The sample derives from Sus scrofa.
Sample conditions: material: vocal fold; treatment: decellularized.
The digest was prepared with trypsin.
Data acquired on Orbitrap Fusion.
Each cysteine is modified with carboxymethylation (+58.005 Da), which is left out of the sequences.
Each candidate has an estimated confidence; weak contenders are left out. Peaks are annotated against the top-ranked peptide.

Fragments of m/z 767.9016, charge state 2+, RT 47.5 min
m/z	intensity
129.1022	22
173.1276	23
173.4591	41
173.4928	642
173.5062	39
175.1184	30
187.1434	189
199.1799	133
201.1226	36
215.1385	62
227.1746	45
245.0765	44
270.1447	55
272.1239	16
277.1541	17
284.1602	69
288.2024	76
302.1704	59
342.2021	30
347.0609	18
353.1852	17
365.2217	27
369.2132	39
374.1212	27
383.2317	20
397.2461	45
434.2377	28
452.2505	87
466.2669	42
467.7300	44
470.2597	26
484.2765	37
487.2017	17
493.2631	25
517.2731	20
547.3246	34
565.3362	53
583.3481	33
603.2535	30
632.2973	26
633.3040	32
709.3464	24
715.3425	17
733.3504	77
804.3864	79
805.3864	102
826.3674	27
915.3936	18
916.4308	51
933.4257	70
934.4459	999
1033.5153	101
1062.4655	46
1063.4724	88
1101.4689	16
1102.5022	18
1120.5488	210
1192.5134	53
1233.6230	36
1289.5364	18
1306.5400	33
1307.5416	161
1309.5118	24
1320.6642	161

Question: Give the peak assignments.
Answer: 934.45 y9 | 1120.55 y11 | 187.14 a2 | 1320.66 y13 | 1033.52 y10 | 284.16 b3-H2O | 215.14 b2 | 302.17 b3 | 916.43 y9-H2O | 397.25 b4-H2O | 467.73 y9^2 | 484.28 b5-H2O | 1233.62 y12 | 201.12 IS internal | 583.35 b6-H2O | 493.26 y5 | 173.13 IS-CO internal | 129.10 y1-H2O

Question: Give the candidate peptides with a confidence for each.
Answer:
1. TISLSVPQSEASSTK [very strong]
Likely co-fragmented peptide: LLDEEEATDNDLR, charge 2, m/z 766.86; its peaks: 175.12 y1 | 227.17 b2 | 288.20 y2 | 342.20 b3 | 517.27 y4 | 632.30 y5 | 733.35 y6 | 804.39 y7 | 933.43 y8 | 1062.47 y9 | 1306.54 y11